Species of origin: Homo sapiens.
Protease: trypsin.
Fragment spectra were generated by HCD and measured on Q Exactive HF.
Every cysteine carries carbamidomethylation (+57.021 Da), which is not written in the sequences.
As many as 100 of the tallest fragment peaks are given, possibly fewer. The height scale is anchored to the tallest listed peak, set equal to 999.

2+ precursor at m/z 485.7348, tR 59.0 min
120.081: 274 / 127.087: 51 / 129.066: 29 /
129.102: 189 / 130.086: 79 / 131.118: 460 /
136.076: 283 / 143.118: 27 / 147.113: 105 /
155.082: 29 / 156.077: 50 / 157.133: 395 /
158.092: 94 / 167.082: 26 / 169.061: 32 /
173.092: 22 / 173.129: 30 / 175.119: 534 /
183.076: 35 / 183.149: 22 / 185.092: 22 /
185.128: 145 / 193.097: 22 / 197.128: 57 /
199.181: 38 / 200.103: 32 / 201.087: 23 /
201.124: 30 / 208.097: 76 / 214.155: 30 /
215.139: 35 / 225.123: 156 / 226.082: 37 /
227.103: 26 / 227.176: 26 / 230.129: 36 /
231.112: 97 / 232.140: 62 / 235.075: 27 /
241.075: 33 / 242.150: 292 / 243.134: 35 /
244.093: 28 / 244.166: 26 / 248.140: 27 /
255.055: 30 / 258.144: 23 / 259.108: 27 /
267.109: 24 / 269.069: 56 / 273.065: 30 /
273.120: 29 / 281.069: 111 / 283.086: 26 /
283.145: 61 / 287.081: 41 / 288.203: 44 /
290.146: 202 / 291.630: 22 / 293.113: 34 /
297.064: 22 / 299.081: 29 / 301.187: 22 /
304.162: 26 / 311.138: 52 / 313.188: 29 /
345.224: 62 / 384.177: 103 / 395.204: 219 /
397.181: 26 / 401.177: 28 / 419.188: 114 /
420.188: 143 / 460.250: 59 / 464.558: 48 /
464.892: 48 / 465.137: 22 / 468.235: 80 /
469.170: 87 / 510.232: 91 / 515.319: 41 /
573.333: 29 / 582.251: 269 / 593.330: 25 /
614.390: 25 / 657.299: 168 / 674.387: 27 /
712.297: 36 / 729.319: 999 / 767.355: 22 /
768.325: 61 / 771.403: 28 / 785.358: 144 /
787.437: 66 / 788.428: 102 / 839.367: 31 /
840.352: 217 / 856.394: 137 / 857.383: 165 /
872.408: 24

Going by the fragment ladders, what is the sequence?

The precursor appears at m/z 485.7348 with charge 2+; its neutral mass is 969.455 Da.

y series, C-terminal end first, starting from the mass of water plus a proton (19.018):
y1 175.119: +156.101 = R
y2 290.146: +115.027 = D
y3 419.188: +129.042 = E
y4 582.251: +163.063 = Y
y5 729.319: +147.068 = F
y6 857.383: +128.064 = Q
From the final y ion to the whole peptide (MH+): 113.08 = L/I

Peptide: LQFYEDR | calculated mass: 969.456 Da. The masses do not tell L from I, so that choice is not read from the ladders.

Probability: 0.99
Explained peaks: 175.119 y1, 290.146 y2, 419.188 y3, 582.251 y4, 291.630 y4(2+), 729.319 y5, 857.383 y6, 242.150 b2, 158.092 y1-17, 273.120 y2-17, 401.177 y3-18, 712.297 y5-17, 839.367 y6-18, 840.352 y6-17, 420.188 y6-18(2+), 225.123 b2-17, 214.155 a2, 283.145 int(FY-28), 293.113 int(YE), 311.138 int(FY), 120.081 Imm-F, 136.076 Imm-Y
Apparently also in the isolation window: LAQFDYGR, 2+, precursor 485.24. Ions: 185.128 b2, 232.140 y2, 313.188 b3, 395.204 y3, 510.232 y4, 657.299 y5, 785.358 y6, 856.394 y7